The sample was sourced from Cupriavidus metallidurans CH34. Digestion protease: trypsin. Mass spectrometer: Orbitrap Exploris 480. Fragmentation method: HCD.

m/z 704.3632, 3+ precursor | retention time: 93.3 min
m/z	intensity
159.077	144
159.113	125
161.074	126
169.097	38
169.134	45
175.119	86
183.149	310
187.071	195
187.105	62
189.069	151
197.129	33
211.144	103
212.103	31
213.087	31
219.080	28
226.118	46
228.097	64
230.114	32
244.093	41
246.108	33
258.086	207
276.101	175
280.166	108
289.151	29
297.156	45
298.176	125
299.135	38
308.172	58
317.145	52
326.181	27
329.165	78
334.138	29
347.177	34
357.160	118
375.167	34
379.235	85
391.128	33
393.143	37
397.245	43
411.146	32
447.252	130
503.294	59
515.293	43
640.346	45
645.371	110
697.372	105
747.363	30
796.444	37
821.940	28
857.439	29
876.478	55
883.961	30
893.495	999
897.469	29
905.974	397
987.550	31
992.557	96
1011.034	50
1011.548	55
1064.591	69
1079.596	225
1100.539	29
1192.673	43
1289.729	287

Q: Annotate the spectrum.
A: y(1)+ +R 175.119, y(5)+ 503.294, y(6)+ +H 640.346, y(7)+ +G 697.372, y(8)+ +V 796.444, y(9)+ +P 893.495, y(9)++ 447.252, y(10)+ +V 992.557, y(11)+ +S 1079.596, y(12)+ +I 1192.673, y(13)+ +P 1289.729, y(13)++ 645.371, b(2)+ +GM 189.069, b(3)+ +S 276.101, b(4)+ +V 375.167, y(9)-NH3+ 876.478, b(3)-H2O+ 258.086, b(4)-H2O+ 357.160, a(2)+ 161.074, a(4)+ 347.177, internal TG 159.077, internal SV-CO 159.113, internal AP 169.097, internal VP-CO 169.134, internal PI-CO 183.149, internal SV 187.105, internal VP 197.129, internal PI 211.144, internal TGA-H2O 212.103, internal MS 219.080, internal GAP 226.118, internal STG-H2O 228.097, internal TGA 230.114, internal STG 246.108, internal PIS-H2O 280.166, internal PIS 298.176, internal STGA 317.145, internal PISV 397.245

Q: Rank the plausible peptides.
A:
* GMSVMSTGAPISVPVGHGTLGR (99%)